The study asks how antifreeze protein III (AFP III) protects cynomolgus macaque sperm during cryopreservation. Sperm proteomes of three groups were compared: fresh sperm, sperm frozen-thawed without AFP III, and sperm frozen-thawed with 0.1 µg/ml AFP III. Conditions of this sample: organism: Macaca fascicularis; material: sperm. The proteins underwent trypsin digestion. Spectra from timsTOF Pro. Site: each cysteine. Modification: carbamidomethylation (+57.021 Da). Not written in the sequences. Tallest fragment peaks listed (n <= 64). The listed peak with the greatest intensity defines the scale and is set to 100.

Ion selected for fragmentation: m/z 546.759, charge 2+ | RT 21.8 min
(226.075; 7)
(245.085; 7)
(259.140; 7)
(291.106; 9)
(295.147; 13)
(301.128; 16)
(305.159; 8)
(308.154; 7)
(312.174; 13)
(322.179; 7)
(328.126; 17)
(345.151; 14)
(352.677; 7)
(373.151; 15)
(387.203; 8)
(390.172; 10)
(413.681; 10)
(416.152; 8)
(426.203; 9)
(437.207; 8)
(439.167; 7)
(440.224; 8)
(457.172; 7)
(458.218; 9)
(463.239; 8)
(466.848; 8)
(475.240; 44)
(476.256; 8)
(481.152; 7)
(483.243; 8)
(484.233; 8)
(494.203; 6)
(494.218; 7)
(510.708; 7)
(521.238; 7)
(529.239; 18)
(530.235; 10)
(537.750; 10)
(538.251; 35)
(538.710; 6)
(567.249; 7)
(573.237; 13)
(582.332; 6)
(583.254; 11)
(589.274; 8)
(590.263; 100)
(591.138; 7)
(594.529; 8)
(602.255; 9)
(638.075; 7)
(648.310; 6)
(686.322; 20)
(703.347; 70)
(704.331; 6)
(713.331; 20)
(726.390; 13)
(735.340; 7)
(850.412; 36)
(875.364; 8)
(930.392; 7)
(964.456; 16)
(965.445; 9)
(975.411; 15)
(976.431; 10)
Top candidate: QNFLDYHR
Assignment confidence: 99%
Calculated mass: 1091.5148 Da
Bond coverage: 6 of 7
Neutral mass: 1091.503 Da
Peptide ends: one end was not made by the enzyme
Order not shown by the fragments: H7-R8
Identified fragments:
(226.075; 7) unassigned
(245.085; 7) unassigned
(259.140; 7) unassigned
(291.106; 9) unassigned
(295.147; 13) y_2-NH3
(301.128; 16) int. YH
(305.159; 8) unassigned
(308.154; 7) unassigned
(312.174; 13) y_2
(322.179; 7) unassigned
(328.126; 17) unassigned
(345.151; 14) unassigned
(352.677; 7) unassigned
(373.151; 15) b_3-NH3
(387.203; 8) unassigned
(390.172; 10) b_3
(413.681; 10) unassigned
(416.152; 8) int. DYH
(426.203; 9) unassigned
(437.207; 8) unassigned
(439.167; 7) unassigned
(440.224; 8) unassigned
(457.172; 7) unassigned
(458.218; 9) unassigned
(463.239; 8) unassigned
(466.848; 8) unassigned
(475.240; 44) y_3
(476.256; 8) unassigned
(481.152; 7) unassigned
(483.243; 8) unassigned
(484.233; 8) unassigned
(494.203; 6) unassigned
(494.218; 7) unassigned
(510.708; 7) unassigned
(521.238; 7) unassigned
(529.239; 18) int. LDYH
(530.235; 10) unassigned
(537.750; 10) precursor-H2O++
(538.251; 35) precursor-NH3++
(538.710; 6) unassigned
(567.249; 7) unassigned
(573.237; 13) y_4-NH3
(582.332; 6) unassigned
(583.254; 11) unassigned
(589.274; 8) unassigned
(590.263; 100) y_4
(591.138; 7) unassigned
(594.529; 8) unassigned
(602.255; 9) unassigned
(638.075; 7) unassigned
(648.310; 6) unassigned
(686.322; 20) y_5-NH3
(703.347; 70) y_5
(704.331; 6) unassigned
(713.331; 20) unassigned
(726.390; 13) unassigned
(735.340; 7) unassigned
(850.412; 36) y_6
(875.364; 8) unassigned
(930.392; 7) unassigned
(964.456; 16) y_7
(965.445; 9) unassigned
(975.411; 15) unassigned
(976.431; 10) unassigned